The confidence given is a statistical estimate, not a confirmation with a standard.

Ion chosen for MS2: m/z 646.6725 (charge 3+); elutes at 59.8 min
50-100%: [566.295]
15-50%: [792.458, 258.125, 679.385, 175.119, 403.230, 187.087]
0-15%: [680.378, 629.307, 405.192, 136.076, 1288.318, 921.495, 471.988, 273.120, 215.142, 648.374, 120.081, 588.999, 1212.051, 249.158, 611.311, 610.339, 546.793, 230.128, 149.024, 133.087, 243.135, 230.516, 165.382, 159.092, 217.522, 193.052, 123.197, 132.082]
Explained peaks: 120.081 -> imm F; 136.076 -> imm Y; 159.092 -> imm W; 175.119 -> y1; 215.142 -> EL-CO internal; 230.128 -> a2; 243.135 -> EL internal; 258.125 -> b2; 273.120 -> y2-NH3; 403.230 -> y3; 405.192 -> b3; 566.295 -> y4; 679.385 -> y5; 792.458 -> y6; 921.495 -> y7
Candidates:
#1 AWFADLAELELLYLDR	0.99
Modifications: none
Chemical formula: C92H136N20O26
Mass error: +1.1 ppm
Explained intensity: 66%
Protein: Nyctalopin (NYX, Q9GZU5)
Organism: Homo sapiens
Residues the ladder does not order: A1-W2, A4-L9, L14-D15

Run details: organism=Homo sapiens. The proteins were cleaved with trypsin. Dissociation method: HCD.